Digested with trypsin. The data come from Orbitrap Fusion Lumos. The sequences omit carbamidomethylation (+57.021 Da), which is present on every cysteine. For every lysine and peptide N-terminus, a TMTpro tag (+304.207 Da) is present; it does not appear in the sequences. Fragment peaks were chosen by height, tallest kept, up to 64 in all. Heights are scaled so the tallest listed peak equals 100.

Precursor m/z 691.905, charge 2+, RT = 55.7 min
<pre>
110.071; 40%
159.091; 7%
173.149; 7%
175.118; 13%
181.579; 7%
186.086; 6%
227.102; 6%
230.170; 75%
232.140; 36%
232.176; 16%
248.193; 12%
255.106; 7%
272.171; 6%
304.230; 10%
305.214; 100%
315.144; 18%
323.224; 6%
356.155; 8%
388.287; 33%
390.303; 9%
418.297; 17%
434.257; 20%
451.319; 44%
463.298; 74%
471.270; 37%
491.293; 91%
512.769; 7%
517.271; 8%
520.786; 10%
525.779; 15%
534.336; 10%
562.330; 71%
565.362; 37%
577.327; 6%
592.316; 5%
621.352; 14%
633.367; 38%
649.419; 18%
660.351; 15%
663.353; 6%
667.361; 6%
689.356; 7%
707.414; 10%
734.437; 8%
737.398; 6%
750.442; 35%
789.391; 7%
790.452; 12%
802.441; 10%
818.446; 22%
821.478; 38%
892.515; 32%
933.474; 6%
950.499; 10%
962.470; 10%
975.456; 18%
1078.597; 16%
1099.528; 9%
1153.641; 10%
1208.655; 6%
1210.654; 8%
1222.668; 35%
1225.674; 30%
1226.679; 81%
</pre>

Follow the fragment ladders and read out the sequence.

The precursor ion (m/z 691.905, charge 2+) has a neutral mass of 1381.795 Da.

Starting from water plus a proton (19.018), the y series reads from the C-terminus:
y1 451.319: +432.301 = K(+304.21)
y2 565.362: +114.043 = N
y4 750.442: +185.080 = a gap that could be A + N, or G + Q
y5 821.478: +71.036 = A
y6 892.515: +71.037 = A
Step from the last y ion to MH+: 490.29 = W with the terminal +304.21

Here is the b series, read from the N-terminus and starting from a proton (1.007):
b1 491.293: +490.286 = W with the terminal +304.21
b2 562.330: +71.037 = A
b3 633.367: +71.037 = A
b5 818.446: +185.079 = a gap that could be A + N, or G + Q
From the end of the b ladder to the whole peptide (MH+, less water): 546.35 = a gap that could be K(+304.21) + N

These singly charged ions give only part of the sequence: WAA<gap 185.079>NK.

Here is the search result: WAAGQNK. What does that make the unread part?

The gap of 185.079 is GQ, calculated 185.080.
The peptide's calculated mass is 1381.796 Da.

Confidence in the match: 98%
Labelled peaks: 305.214 -> cleaved tag | 491.293 -> b1 | 463.298 -> a1 | 562.330 -> b2 | 451.319 -> y1 | 633.367 -> b3 | 821.478 -> y5 | 565.362 -> y2 | 750.442 -> y4 | 892.515 -> y6 | 818.446 -> b5 | 790.452 -> a5 | 534.336 -> a2 | 159.091 -> immonium W
Likely also present: EPEEADHCIQTLDGR [z=3] - 175.118 -> y1 | 232.140 -> y2 | 660.351 -> b3 | 689.356 -> y6 | 789.391 -> b4 | 802.441 -> y7 | 962.470 -> y8 | 975.456 -> b6 | 1099.528 -> y9